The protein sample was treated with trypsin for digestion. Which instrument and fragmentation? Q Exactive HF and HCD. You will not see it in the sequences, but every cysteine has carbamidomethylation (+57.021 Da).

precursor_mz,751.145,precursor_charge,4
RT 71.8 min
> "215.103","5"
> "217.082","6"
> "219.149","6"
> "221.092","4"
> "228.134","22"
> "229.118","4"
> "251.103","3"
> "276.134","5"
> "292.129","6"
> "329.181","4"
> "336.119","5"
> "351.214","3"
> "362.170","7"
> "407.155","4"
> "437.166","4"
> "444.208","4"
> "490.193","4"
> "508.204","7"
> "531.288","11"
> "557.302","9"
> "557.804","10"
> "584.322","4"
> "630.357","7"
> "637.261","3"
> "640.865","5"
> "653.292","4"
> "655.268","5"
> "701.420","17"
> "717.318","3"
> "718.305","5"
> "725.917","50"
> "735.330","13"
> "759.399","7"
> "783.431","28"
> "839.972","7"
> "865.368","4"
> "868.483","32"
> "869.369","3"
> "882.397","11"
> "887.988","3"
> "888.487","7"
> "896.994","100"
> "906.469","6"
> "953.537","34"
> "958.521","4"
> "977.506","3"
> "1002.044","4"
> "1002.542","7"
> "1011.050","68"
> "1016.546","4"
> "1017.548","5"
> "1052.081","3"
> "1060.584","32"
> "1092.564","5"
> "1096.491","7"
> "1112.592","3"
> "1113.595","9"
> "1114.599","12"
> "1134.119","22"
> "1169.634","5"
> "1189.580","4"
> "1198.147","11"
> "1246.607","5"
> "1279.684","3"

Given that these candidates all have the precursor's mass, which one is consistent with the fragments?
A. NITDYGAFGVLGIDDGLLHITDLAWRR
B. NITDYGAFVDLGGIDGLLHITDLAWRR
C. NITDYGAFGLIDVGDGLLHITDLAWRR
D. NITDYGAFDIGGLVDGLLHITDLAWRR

Answer B: NITDYGAFVDLGGIDGLLHITDLAWRR. In terms of matched b and y ions, the counts are 16 for A, 22 for B, 16 for C and 16 for D.

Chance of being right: 0.99
Identified fragments: int. VD (215.103), int. TD (217.082), int. YG (221.092), b2 (228.134), int. DL (229.118), int. GAF (276.134), int. YGA (292.129), b3 (329.181), int. DYG (336.119), y5²⁺ (351.214), int. FVD (362.170), int. DYGA (407.155), int. TDYG (437.166), b4 (444.208), y9²⁺ (584.322), y10²⁺ (640.865), y5 (701.420), b7-H2O (717.318), b7-NH3 (718.305), y12²⁺ (725.917), b7 (735.330), y13²⁺ (783.431), y14²⁺ (839.972), b8-NH3 (865.368), y15²⁺ (868.483), b8 (882.397), y16-H2O²⁺ (887.988), y16-NH3²⁺ (888.487), y16²⁺ (896.994), y17²⁺ (953.537), y18-H2O²⁺ (1002.044), y18-NH3²⁺ (1002.542), y18²⁺ (1011.050), y19²⁺ (1060.584), b10 (1096.491), y20²⁺ (1134.119), y21²⁺ (1169.634), y22²⁺ (1198.147), y23²⁺ (1279.684)